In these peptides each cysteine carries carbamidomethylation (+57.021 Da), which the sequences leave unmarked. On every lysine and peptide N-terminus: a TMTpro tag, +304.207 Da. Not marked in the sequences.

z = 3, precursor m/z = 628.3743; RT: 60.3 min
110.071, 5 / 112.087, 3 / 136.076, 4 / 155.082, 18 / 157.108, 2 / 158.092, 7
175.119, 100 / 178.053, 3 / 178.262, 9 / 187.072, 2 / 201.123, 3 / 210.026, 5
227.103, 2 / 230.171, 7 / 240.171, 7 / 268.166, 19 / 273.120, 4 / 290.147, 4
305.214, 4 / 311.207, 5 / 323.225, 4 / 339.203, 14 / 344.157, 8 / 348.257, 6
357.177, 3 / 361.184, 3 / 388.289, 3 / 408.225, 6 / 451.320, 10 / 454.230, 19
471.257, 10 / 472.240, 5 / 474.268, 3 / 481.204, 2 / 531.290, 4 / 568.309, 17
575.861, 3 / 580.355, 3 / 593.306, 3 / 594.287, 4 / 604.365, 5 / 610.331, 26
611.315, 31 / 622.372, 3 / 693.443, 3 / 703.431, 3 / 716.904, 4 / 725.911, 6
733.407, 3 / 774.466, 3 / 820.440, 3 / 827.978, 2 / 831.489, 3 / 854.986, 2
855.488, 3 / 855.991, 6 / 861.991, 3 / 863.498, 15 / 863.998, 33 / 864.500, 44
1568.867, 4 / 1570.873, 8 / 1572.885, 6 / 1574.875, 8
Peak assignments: y1 +K at 451.320, y3 +LE at 693.443, y7²⁺ at 575.861, b3 +GLE at 604.365, b4 +E at 733.407, b5 +S at 820.440, b10²⁺ at 716.904, precursor-H2O³⁺ at 622.372, imm(R-NH3) at 112.087, cleaved tag at 305.214
ID: GLEESITRLEK
Match confidence: very likely, 90%
Runners-up: nothing close
Modifications: only the fixed ones
Elemental formula: C70[13C]14H145N17[15N]4O26
Calculated monoisotopic mass: 1882.1021 Da
Precursor error: -0.5 ppm
Intensity explained: 7%
Backbone bonds with an ion: 5 of 10
From protein: Paralemmin-1 (Palm, Q9Z0P4)
Protein positions: 83-93
Organism: Mus musculus

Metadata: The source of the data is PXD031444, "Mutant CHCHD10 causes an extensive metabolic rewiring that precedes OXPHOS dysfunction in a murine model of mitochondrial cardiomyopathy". The sample material stems from Mus musculus. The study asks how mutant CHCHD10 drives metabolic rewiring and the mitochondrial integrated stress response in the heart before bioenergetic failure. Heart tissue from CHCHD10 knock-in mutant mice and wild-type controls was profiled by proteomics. Protein digestion was performed with trypsin. Instrument: Orbitrap Fusion Lumos (fragmentation by HCD).